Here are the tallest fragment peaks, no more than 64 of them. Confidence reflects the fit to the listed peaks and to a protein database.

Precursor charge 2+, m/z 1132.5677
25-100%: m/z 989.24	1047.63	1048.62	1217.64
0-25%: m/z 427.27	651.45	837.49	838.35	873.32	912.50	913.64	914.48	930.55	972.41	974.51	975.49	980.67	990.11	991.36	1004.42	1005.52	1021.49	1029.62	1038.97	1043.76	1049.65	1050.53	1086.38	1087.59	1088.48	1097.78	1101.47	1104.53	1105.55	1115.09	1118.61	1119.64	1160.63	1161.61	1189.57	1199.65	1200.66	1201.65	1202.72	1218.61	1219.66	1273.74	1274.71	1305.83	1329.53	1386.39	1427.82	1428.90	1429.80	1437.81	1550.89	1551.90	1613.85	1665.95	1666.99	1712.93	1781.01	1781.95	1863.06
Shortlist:
* GMVPVDDNYLIPIGETFVER (confidence 99%)
Mods: none
Formula: C102H158N24O32S
Bonds covered: 8 of 19
Residues whose order the peaks leave open: G1-V3, P4-D6, N8-Y9, P12-I13, G14-E15, T16-R20
Assigned peaks: 651.45: y5, 837.49: y7, 838.35: y7 13C, 974.51: b9-NH3, 975.49: b9-NH3 13C, 989.24: y17++, 1047.63: y9, 1048.62: y9 13C, 1087.59: b10-NH3, 1088.48: b10-NH3 13C, 1104.53: b10, 1105.55: b10 13C, 1160.63: y10, 1199.65: b11-H2O, 1200.66: b11-NH3, 1201.65: b11-NH3 13C, 1217.64: b11, 1218.61: b11 13C, 1273.74: y11, 1274.71: y11 13C, 1427.82: b13, 1428.90: b13 13C, 1550.89: y13, 1551.90: y13 13C, 1613.85: b15, 1665.95: y14, 1666.99: y14 13C

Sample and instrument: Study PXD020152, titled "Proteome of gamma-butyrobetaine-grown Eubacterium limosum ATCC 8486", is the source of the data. The sample material stems from Eubacterium limosum. Experimental condition: strain: ATCC 8486; genome: CP019962.1; material: cells; treatment: gamma-butyrobetaine as growth substrate; dose: 50 mM; medium: defined anaerobic low salt medium. Proteins were cut into peptides with trypsin. Acquisition instrument: Orbitrap Fusion. The fragment scans are low resolution (about ±0.5 m/z).